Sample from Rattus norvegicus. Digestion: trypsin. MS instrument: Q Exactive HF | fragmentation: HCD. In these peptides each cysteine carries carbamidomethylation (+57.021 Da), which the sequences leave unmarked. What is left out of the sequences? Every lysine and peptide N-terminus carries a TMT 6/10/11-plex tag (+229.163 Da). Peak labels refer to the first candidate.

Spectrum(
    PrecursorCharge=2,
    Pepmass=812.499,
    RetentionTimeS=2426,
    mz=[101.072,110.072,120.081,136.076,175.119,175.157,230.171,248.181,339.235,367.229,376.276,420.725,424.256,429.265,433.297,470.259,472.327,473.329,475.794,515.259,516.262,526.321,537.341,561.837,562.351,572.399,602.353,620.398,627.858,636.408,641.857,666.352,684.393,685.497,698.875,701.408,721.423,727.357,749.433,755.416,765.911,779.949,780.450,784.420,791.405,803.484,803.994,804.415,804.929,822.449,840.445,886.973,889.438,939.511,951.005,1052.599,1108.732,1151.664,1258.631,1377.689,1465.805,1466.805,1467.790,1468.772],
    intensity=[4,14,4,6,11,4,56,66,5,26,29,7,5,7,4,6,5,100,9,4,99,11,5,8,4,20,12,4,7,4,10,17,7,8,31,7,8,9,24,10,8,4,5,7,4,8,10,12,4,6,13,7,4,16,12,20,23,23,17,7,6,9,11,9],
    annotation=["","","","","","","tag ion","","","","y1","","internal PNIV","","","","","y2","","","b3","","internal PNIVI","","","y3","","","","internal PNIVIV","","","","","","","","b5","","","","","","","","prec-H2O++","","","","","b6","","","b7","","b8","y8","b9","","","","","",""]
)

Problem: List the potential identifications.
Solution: GNDPNIVIVPK
Certainty: confident

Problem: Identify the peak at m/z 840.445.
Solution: The signal at m/z 840.445 corresponds to b6, namely the first 6 residues (GNDPNI), charge 1+.

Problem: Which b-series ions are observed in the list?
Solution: b3, b5, b6, b7, b8 and b9.

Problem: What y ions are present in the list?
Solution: y1, y2, y3 and y8.